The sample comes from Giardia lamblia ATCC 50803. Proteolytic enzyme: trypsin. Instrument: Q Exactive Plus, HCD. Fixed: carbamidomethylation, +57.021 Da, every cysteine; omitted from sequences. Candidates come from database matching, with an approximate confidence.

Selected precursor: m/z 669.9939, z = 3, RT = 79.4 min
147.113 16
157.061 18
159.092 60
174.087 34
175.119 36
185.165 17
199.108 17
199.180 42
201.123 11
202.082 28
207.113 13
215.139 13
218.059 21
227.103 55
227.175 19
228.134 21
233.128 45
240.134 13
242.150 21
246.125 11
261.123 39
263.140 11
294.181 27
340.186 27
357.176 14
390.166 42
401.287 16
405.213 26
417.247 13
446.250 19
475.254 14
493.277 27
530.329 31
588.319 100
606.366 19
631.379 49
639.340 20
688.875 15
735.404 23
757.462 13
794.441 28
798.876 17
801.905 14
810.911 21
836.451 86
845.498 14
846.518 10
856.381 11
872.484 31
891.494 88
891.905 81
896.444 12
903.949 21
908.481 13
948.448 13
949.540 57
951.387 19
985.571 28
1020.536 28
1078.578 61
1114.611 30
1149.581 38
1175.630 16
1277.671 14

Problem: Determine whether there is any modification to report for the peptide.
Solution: No reportable modification.

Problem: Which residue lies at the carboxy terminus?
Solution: Arginine (R)

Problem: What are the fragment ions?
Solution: 159.092 (imm W); 174.087 (a2); 175.119 (y1); 202.082 (b2); 390.166 (int. EPY); 401.287 (y3); 446.250 (y7^2+); 530.329 (y4); 631.379 (y5); 639.340 (y10^2+); 688.875 (y11^2+); 794.441 (y6); 801.905 (y13-H2O^2+); 810.911 (y13^2+); 891.494 (y7); 903.949 (y14^2+); 1020.536 (y8); 1149.581 (y9); 1277.671 (y10)

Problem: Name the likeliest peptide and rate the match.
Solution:
1. NSWEDVKEEPYTELLR [0.99]

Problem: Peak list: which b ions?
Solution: b2.